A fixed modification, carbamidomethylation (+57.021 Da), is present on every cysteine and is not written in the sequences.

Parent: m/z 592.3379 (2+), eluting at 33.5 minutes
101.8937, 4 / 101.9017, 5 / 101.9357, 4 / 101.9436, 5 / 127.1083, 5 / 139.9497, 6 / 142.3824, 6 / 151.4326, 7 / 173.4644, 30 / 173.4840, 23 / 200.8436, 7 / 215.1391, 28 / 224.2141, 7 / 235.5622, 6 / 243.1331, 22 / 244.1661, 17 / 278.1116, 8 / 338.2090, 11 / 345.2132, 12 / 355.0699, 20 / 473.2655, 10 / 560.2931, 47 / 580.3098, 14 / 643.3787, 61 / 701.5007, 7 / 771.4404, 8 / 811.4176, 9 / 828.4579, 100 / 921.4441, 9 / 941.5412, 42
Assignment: ELLGQGIQTPK
Confidence: 99%
Alternative assignments: nothing close
Modifications: none
Elemental formula: C52H90N14O17
Calculated mass: 1182.6608 Da
Cleavages seen: 7 of 10
Protein match: Eukaryotic translation initiation factor 3 subunit C (tif303, B6K8A3)
Taxon: Schizosaccharomyces japonicus
Measured neutral mass: 1182.661 Da
Residues whose order the peaks leave open: E1-L2, G6-I7, P10-K11
Fragment annotation: 215.14 -> a2, 243.13 -> b2, 244.17 -> y2, 338.21 -> b3-H2O, 345.21 -> y3, 473.27 -> y4, 580.31 -> b6-H2O, 643.38 -> y6, 771.44 -> y7, 828.46 -> y8, 941.54 -> y9

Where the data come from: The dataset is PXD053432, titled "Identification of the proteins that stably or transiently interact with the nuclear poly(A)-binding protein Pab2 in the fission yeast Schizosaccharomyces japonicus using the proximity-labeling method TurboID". The sample analysed here came from Schizosaccharomyces japonicus. The sample: material: vegetative cells; genotype: parental strain (untagged); treatment: no bait (parental control); extract: streptavidin enrichment of biotinylated proteins. Enzyme: trypsin. Instrument: Orbitrap Fusion; fragmentation: HCD.